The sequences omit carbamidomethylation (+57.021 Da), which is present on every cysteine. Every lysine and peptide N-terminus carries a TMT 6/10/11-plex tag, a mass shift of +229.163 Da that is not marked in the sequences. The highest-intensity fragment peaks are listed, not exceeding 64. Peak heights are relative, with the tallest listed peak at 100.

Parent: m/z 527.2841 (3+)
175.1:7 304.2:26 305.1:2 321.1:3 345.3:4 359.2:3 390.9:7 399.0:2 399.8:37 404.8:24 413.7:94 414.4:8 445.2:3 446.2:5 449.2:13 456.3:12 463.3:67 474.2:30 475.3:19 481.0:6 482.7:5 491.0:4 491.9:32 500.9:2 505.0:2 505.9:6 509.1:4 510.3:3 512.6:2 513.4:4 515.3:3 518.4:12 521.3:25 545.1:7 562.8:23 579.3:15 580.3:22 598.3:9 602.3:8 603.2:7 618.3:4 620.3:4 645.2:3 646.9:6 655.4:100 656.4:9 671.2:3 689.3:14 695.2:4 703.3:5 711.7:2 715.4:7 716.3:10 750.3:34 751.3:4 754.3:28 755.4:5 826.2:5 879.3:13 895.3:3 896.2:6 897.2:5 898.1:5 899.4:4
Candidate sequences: {"DEQSHVGAAPALR": "99%"}
Precursor error: -0.8 ppm
Intensity explained: 57%
Bonds covered: 11 of 12
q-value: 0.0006
Protein: Capping protein inhibiting regulator of actin like (Cracdl, E9Q3M9)
Neutral mass: 1578.830 Da
Order taken from the database: none
Fragment assignments: 655.4 y7; 413.7 b5 2+; 463.3 b6 2+; 491.9 b7 2+; 474.2 b2; 754.3 y8; 521.3 precursor-H2O 3+; 562.8 b9 2+; 689.3 b4; 456.3 y4; 518.4 b8-H2O 2+; 598.3 y6; 656.4 y7 M+1; 602.3 b3; 175.1 y1; 646.9 b11 2+; 755.4 y8 M+1; 618.3 y12 2+; 359.2 y3

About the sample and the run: The specimen is from Mus musculus. Enzyme used for proteolysis: trypsin. Precursor fragmentation: CID. Fragments were measured at unit resolution, so match them within 0.5 m/z.